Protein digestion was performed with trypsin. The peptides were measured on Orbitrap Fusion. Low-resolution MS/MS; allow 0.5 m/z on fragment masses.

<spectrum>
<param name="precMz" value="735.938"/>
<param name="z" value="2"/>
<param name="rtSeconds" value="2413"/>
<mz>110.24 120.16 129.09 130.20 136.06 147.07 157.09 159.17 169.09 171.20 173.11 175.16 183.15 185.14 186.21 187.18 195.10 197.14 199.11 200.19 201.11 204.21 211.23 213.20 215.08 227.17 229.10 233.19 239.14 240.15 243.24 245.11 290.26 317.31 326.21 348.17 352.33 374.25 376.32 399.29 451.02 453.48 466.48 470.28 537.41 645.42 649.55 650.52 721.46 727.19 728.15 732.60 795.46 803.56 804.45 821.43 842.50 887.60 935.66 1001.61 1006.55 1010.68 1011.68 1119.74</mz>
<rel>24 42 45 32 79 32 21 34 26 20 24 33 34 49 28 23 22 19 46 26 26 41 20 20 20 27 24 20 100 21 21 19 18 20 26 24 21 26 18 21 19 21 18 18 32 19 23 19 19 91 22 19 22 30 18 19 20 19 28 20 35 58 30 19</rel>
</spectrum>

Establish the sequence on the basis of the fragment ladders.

At charge 2+, a precursor m/z of 735.938 gives a neutral mass of 1469.861 Da.

The y ions, taken from the C-terminus, build up from water plus a proton (19.018):
y1 147.07: +128.05 = K/Q
y2 204.21: +57.14 = G
y3 317.31: +113.10 = L/I
y4 374.25: +56.94 = G
y5 537.41: +163.16 = Y
y7 721.46: +184.05 = a gap that fits A + L/I, or P + S (order open)
y9 935.66: +214.20 = a gap that fits D + V, or L/I + T (order open)
y10 1006.55: +70.89 = A
y11 1119.74: +113.19 = L/I
From the final y ion to the whole peptide (MH+): 351.13 = a gap, not read here

From the N-terminus, the b series, with one proton (1.007) as its origin:
b2 239.14: +238.13 = a gap that fits H + T (order open)
b3 352.33: +113.19 = L/I
b ion 649.55: +297.22 = a gap that fits C(+57.02) + H (order open)
b ion 821.43: +171.88 = a gap that fits A + T, or D + G (order open)

The complement of y 935.66 lies 113.33 from b 649.55: L/I
The complement of y 721.46 lies 100.87 from b 649.55: T
The complement of y 721.46 lies 71.01 from b 821.43: A
The complement of y 537.41 lies 113.04 from b 821.43: L/I

Together the steps give [238.13]LLALTALYGLG(K/Q), with each open stretch written as its mass. Mass does not tell L from I, so L stands for either.

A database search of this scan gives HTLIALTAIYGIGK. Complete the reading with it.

238.13: HT, 238.107 by calculation
Whole peptide: calculated 1469.861 Da, measured 1469.861.

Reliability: 0.99
Annotated peaks: 129.09 -> y(1)-H2O, 136.06 -> immonium Y, 147.07 -> y(1), 204.21 -> y(2), 211.23 -> a(2), 239.14 -> b(2), 317.31 -> y(3), 352.33 -> b(3), 374.25 -> y(4), 537.41 -> y(5), 649.55 -> b(6), 721.46 -> y(7), 727.19 -> parent-H2O^2, 732.60 -> b(7)-H2O, 803.56 -> b(8)-H2O, 804.45 -> b(8)-H2O+i, 821.43 -> b(8), 935.66 -> y(9), 1006.55 -> y(10), 1119.74 -> y(11)